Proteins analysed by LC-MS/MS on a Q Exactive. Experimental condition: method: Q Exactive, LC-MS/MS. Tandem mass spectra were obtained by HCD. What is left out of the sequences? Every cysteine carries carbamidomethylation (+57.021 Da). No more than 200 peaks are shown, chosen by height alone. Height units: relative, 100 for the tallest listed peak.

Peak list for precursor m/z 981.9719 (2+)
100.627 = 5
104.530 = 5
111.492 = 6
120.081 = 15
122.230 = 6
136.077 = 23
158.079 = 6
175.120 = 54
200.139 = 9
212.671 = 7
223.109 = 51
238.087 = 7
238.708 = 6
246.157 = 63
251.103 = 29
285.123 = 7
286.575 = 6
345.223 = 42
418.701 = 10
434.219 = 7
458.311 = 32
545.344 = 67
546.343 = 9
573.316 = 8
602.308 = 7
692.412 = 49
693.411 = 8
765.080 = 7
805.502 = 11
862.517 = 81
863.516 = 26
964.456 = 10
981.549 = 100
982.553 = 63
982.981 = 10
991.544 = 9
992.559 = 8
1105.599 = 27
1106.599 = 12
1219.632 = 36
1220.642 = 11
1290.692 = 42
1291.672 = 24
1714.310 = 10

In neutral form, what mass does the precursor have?
1961.929 Da, found by subtracting 1.00728 from the m/z and multiplying the difference by 2.

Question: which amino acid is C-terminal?
Arginine, i.e. R.

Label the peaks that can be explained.
y1 +R at 175.120 | y2 +A at 246.157 | y3 +V at 345.223 | y4 +L at 458.311 | y5 +S at 545.344 | y6 +F at 692.412 | y7 +L at 805.502 | y8 +G at 862.517 | y9 +E at 991.544 | y10 +N at 1105.599 | y11 +N at 1219.632 | y12 +A at 1290.692 | b2 +SY at 251.103 | a2 at 223.109 | F immonium at 120.081 | Y immonium at 136.077 | y5 isotope at 546.343 | y6 isotope at 693.411 | y8 isotope at 863.516 | y10 isotope at 1106.599 | y11 isotope at 1220.642

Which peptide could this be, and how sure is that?
* SYSSTM(+15.99)ANNEGLFSLVAR	99%